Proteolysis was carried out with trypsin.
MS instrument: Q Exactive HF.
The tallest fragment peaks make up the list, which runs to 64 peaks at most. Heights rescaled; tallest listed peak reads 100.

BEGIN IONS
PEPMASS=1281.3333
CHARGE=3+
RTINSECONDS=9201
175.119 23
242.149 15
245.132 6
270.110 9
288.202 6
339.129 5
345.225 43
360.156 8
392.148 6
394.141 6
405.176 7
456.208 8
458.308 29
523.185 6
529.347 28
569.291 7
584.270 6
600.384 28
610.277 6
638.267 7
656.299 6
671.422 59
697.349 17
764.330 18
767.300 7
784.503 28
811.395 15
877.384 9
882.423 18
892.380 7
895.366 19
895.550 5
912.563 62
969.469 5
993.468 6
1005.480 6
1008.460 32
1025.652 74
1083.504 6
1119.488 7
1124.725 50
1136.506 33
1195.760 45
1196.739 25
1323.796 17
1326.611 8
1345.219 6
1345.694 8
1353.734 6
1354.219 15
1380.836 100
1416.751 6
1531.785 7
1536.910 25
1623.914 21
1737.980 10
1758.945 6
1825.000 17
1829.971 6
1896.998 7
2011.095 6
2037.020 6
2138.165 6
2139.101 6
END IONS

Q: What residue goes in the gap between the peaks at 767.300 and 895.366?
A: The peaks are 128.066 apart, matching glutamine (Q) with residue mass 128.059.

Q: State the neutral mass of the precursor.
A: Neutral mass = 3 × (m/z − 1.00728) = 3840.978 Da.

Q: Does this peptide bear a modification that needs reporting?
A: No modifications to list.

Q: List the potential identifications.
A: {"MLMDFEQLQPGDSVIQNASNSGVGQAVIQIAAALGLR": "90%"}

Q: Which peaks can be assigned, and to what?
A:
y1: 175.119
y2: 288.202
y3: 345.225
y4: 458.308
y5: 529.347
y6: 600.384
y7: 671.422
y8: 784.503
y9: 912.563
y10: 1025.652
y11: 1124.725
y12: 1195.760
y13: 1323.796
y14: 1380.836
y16: 1536.910
y18: 1737.980
y19: 1825.000
y22: 2138.165
y28^2+: 1353.734
b2: 245.132
b5: 638.267
b6: 767.300
b7: 895.366
b8: 1008.460
b9: 1136.506
y9-NH3: 895.550
y28-NH3^2+: 1345.219
b9-NH3: 1119.488
internal-QL: 242.149
internal-PGD: 270.110
internal-LMD: 360.156
internal-DFE: 392.148
internal-MDF: 394.141
internal-FEQ: 405.176
internal-PGDSV: 456.208
internal-MDFE: 523.185
internal-PGDSVI: 569.291

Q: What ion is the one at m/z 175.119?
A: The annotation at m/z 175.119 is y1, which stands for the last residue (R), charge 1+.

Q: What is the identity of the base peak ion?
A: The signal at m/z 1380.836 is annotated y14: the last 14 residues (GQAVIQIAAALGLR), charge 1+.